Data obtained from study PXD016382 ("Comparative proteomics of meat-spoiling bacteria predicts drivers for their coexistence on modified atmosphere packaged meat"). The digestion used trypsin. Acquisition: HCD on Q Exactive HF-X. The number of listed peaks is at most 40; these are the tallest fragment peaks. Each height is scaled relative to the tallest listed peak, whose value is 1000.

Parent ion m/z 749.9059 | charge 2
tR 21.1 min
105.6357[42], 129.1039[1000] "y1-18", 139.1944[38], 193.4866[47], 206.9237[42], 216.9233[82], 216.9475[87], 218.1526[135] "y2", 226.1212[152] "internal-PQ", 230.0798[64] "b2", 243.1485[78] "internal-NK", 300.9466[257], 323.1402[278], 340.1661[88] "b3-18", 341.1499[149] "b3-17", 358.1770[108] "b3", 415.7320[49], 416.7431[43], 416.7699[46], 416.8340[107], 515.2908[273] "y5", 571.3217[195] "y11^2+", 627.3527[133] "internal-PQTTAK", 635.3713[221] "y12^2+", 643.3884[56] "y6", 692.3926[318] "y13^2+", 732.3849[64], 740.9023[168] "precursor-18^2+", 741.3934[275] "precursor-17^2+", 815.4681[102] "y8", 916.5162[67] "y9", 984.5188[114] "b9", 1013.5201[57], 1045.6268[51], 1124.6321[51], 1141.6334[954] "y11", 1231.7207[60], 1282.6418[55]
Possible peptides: {"DNKPQTTAKPAEAK": "99%"}
Modifications: none | Error: +12.4 ppm | Matched intensity: 76% | Cleavages seen: 8 of 13 | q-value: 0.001 | Source protein: Uncharacterized protein (KIJ12_01765, A0A9Q3SX94) | Position in protein: 220-233 | Organism: Leuconostoc gasicomitatum | Measured neutral mass: 1497.797 Da | Termini: one end was not made by the enzyme | Residues the ladder does not order: P4-Q5, T7-A8, P10-E12, A13-K14